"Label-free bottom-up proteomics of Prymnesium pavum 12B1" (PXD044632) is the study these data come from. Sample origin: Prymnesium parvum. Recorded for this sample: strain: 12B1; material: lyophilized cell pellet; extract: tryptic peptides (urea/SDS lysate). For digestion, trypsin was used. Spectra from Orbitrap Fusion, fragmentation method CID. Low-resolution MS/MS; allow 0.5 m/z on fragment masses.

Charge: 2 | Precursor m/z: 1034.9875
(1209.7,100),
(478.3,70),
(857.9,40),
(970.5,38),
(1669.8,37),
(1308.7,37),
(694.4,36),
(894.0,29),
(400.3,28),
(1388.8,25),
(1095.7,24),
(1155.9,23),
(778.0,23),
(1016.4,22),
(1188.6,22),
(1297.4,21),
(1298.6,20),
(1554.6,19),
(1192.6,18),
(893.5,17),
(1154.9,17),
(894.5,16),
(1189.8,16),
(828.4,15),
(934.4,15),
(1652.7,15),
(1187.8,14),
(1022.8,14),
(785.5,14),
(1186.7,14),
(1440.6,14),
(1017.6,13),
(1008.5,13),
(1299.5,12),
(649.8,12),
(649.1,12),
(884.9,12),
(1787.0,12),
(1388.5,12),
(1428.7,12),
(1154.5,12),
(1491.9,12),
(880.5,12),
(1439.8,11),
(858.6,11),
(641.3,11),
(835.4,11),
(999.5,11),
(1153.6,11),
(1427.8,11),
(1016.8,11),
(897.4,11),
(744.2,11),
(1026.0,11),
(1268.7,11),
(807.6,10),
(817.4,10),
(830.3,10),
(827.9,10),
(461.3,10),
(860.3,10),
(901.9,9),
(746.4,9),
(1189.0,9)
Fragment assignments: y5 = 694.4, y6 +I = 807.6, y7 +S = 894.5, y8 +N = 1008.5, y9 +S = 1095.7, y10 +N = 1209.7, y11 +V = 1308.7, y12 +M = 1439.8, y13^2 +D = 778.0, y14 +D = 1669.8, y14^2 = 835.4, y15^2 +V = 884.9, y16^2 +V = 934.4, b8 = 860.3, y10-17 = 1192.6, y3 or b4 = 400.3, b15-17 or y14-17 = 1652.7, prec-18^2 = 1026.0
Sequence: SNVVDDMVNSNSIMYKPR
ID confidence: very high, 99%
Modifications: none | Mass error: -5.5 ppm | Bonds covered: 12 of 17 | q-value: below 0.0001 | Protein match: inositol-3-phosphate synthase (AB1Y20_023734, A0AB34JEP3) | Position in protein: 592-609 | Taxon: Prymnesium parvum | Neutral mass: 2067.960 Da